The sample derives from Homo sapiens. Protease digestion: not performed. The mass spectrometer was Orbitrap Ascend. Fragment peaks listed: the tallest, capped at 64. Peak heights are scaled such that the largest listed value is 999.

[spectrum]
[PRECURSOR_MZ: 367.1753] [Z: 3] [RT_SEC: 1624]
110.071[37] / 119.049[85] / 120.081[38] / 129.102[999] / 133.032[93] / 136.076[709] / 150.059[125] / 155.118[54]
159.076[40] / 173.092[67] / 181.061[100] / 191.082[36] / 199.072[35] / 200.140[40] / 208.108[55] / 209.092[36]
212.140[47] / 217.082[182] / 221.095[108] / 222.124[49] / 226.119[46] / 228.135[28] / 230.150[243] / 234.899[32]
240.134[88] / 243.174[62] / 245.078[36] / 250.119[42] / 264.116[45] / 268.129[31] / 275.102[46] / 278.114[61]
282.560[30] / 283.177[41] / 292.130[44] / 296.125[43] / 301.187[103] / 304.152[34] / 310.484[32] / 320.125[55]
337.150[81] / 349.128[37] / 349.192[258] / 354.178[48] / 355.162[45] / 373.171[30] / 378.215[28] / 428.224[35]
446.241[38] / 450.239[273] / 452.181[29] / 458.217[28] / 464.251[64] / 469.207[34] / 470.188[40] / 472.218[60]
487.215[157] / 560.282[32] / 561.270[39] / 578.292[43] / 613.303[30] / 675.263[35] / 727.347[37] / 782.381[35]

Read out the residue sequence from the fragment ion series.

A precursor at m/z 367.1753 with charge 3+ means a neutral mass of 1098.504 Da.

y ions read from the C-terminal end; the starting point is water plus a proton (19.018):
y1 150.059: +131.041 = M
y2 221.095: +71.036 = A
y3 349.192: +128.097 = K
y4 450.239: +101.047 = T
y5 613.303: +163.064 = Y
y6 727.347: +114.044 = N
How far from the last y ion to MH+? 372.16 = perhaps W + W

b series from the N-terminal end, starting value H+ (1.007):
b2 245.078: +244.071 = a gap consistent with D + E, or M(+15.99) + P
b3 373.171: +128.093 = K
b4 487.215: +114.044 = N

Together the steps give <244.071>KNYTKAM, with each open stretch written as its mass.

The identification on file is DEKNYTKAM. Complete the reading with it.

DE weighs 244.070, for the gap of 244.071.
The whole peptide comes to 1098.502 Da, against 1098.504 measured.

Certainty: 0.99
Ion assignments: [(136.08, "imm Y"), (150.06, "y1"), (217.08, "a2"), (221.10, "y2"), (245.08, "b2"), (283.18, "internal-TKA-H2O"), (301.19, "internal-TKA"), (349.19, "y3"), (355.16, "b3-H2O"), (373.17, "b3"), (428.22, "y7^2"), (450.24, "y4"), (464.25, "internal-YTKA"), (469.21, "b4-H2O"), (470.19, "b4-NH3"), (487.22, "b4"), (613.30, "y5"), (727.35, "y6")]